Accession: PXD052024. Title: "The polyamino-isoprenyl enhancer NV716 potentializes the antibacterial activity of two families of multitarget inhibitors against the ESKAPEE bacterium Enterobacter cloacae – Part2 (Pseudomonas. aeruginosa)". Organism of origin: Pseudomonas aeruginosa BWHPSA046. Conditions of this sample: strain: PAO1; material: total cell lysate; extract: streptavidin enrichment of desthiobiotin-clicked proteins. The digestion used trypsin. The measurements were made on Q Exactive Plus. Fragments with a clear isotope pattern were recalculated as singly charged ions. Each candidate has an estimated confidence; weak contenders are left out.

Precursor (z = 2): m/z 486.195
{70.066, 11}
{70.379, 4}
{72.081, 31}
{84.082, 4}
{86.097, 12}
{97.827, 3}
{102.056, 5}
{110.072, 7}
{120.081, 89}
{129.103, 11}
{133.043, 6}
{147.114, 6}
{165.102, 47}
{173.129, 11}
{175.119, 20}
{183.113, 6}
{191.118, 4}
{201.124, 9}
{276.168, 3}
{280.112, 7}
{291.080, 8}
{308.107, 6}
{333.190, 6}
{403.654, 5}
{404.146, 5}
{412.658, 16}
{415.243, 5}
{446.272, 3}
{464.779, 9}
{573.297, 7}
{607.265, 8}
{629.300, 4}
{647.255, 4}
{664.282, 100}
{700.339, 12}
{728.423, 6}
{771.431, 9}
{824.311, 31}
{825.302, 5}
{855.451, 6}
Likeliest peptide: FC[Carbamidomethyl]GNC[Carbamidomethyl]GTR [99%]
Formula: C37H58N14O13S2
Monoisotopic mass: 970.3749 Da
Bonds covered: 6 of 7
Precursor neutral mass: 970.375 Da
Order taken from the database: N4-C5
Peak annotations: 175.119 -> y1 | 276.168 -> y2 | 333.190 -> y3 | 607.265 -> y5 | 664.282 -> y6 | 824.311 -> y7 | 412.658 -> y7^2 | 308.107 -> b2 | 647.255 -> y6-NH3 | 403.654 -> y7-H2O^2 | 404.146 -> y7-NH3^2 | 280.112 -> a2 | 120.081 -> imm F | 133.043 -> imm C(cam)